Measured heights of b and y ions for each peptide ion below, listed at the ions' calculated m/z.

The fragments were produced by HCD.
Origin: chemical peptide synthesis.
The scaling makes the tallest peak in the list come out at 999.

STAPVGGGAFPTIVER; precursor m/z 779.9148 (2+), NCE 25
175.119|11 "y1"
189.087|6 "b2"
260.124|12 "b3"
304.162|18 "y2"
357.177|29 "b4"
403.230|32 "y3"
456.245|35 "b5"
513.267|23 "b6"
516.314|5 "y4"
570.288|14 "b7"
601.830|8 "y12 2+"
617.362|5 "y5"
627.310|9 "b8"
650.356|999 "y13 2+"
685.875|228 "y14 2+"
698.347|23 "b9"
714.414|120 "y6"
736.399|2 "y15 2+"
845.415|24 "b10"
861.483|64 "y7"
932.520|24 "y8"
942.468|1 "b11"
989.541|39 "y9"
1043.516|1 "b12"
1046.563|64 "y10"
1103.584|149 "y11"
1156.600|5 "b13"
1202.653|24 "y12"
1255.668|3 "b14"
1299.706|39 "y13"
1370.743|3 "y14"
1384.711|2 "b15"

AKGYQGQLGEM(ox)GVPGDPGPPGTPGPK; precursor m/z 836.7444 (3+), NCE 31
147.113|59 "y1"
244.166|49 "y2"
327.184|31 "y7 2+"
375.711|252 "y8 2+"
398.240|287 "y4"
420.224|45 "b4"
452.748|297 "y10 2+"
510.261|36 "y11 2+"
548.283|88 "b5"
587.299|455 "y13 2+"
590.277|52 "b11 2+"
605.304|71 "b6"
618.788|44 "b12 2+"
636.833|28 "y14 2+"
653.362|179 "y7"
668.322|37 "b13 2+"
733.363|52 "b7"
750.414|300 "y8"
807.436|169 "y9"
846.447|89 "b8"
888.435|32 "y19 2+"
904.489|999 "y10"
1019.516|71 "y11"
1032.511|58 "b10"
1076.537|81 "y12"
1173.590|648 "y13"
1236.568|75 "b12"
1272.658|81 "y14"
1335.636|162 "b13"

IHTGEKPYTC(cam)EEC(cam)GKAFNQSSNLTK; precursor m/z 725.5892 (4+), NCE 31
147.113|157 "y1"
248.160|187 "y2"
251.150|999 "b2"
352.198|123 "b3"
361.245|55 "y3"
463.740|24 "b8 2+"
475.287|41 "y4"
514.264|17 "b9 2+"
538.262|50 "b5"
562.320|97 "y5"
619.330|25 "y11 2+"
621.278|31 "b16 3+"
647.841|34 "y12 2+"
649.352|194 "y6"
666.357|35 "b6"
670.301|22 "b17 3+"
708.316|29 "b18 3+"
723.322|23 "b12 2+"
727.856|80 "y13 2+"
745.333|61 "y19 3+"
777.410|132 "y7"
788.032|42 "y20 3+"
792.378|94 "y14 2+"
850.053|94 "y22 3+"
856.899|66 "y15 2+"
883.735|422 "y23 3+"
884.732|347 "b23 3+"
891.453|165 "y8"
895.895|17 "b15 2+"
926.473|21 "b8"
929.422|27 "y24 3+"
936.914|139 "y16 2+"
987.438|127 "y17 2+"
1038.521|153 "y9"
1068.970|25 "y18 2+"
1109.559|197 "y10"
1117.496|274 "y19 2+"
1294.675|47 "y12"